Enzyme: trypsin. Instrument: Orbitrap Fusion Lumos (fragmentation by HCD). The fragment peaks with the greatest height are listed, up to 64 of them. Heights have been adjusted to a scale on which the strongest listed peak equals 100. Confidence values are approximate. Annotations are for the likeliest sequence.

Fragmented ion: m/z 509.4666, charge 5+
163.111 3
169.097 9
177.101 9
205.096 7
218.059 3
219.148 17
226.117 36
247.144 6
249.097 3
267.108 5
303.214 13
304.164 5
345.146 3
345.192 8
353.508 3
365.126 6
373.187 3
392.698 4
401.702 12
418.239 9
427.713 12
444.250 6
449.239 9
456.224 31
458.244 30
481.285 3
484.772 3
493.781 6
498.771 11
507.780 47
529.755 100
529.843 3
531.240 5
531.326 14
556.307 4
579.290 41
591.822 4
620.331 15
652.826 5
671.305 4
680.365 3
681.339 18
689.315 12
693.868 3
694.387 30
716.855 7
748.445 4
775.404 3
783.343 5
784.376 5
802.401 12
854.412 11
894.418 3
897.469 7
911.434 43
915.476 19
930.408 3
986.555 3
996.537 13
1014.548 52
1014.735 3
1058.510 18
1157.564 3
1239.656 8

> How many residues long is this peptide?
Length: 21 residues.

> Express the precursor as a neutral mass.
2542.297 Da, calculated as (m/z − 1.00728) × 5.

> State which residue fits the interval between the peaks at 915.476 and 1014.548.
Spacing 99.072 -> valine (V), residue mass 99.068.

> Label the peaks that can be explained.
169.097 is internal-PA; 177.101 is internal-GF-CO; 205.096 is internal-GF; 218.059 is internal-GC(+57.02); 219.148 is internal-FV-CO; 226.117 is internal-PAG; 247.144 is internal-FV; 249.097 is b2-H2O; 267.108 is b2; 303.214 is y2; 304.164 is internal-GFV; 353.508 is y8+++; 365.126 is internal-FGC(+57.02); 373.187 is internal-PAGF; 392.698 is b6-H2O++; 401.702 is b6++; 418.239 is y3; 427.713 is y6++; 449.239 is b7-H2O++; 456.224 is y7++; 458.244 is b7++; 498.771 is b8-H2O++; 507.780 is b8++; 529.755 is y8++; 531.326 is y4; 556.307 is b9++; 579.290 is y9++; 591.822 is b10++; 620.331 is b11++; 652.826 is y10++; 671.305 is b5-H2O; 681.339 is y11++; 689.315 is b5; 693.868 is b12++; 694.387 is y5; 716.855 is y12++; 784.376 is b6-H2O; 802.401 is b6; 854.412 is y6; 894.418 is y7-NH3; 897.469 is b7-H2O; 911.434 is y7; 915.476 is b7; 986.555 is a8; 996.537 is y17++; 1014.548 is b8; 1058.510 is y8; 1157.564 is y9; 1239.656 is b11

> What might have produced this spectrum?
EHWVHILVPAGFVFGC(+57.02)YLDRK
P(correct): 99%